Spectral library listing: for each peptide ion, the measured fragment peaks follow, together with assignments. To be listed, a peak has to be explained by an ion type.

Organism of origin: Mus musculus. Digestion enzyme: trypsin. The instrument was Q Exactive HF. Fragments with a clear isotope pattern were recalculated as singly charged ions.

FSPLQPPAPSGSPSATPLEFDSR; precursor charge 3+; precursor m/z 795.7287
167.0815 1 int(SP-H2O)
183.1494 7 int(PL-CO)
185.0923 2 int(SP)
195.1134 1 int(PP)
211.1441 6 int(PL)
262.1511 16 y2
266.1502 5 int(PPA)
339.2028 26 int(PLQ)
417.2510 2 a4
426.2346 2 int(SPLQ)
445.2456 1 b4
524.2458 3 y4
573.3035 11 b5
653.2910 1 y5
766.3701 2 y6
858.4161 2 y17++
863.4246 42 y7
964.4742 6 y8
1035.5118 4 y9
1122.5472 6 y10
1166.5826 3 b12
1219.5970 21 y11
1547.7350 5 y15
1794.8668 23 y18-H2O
1812.8771 100 y18
Probability correct: 99%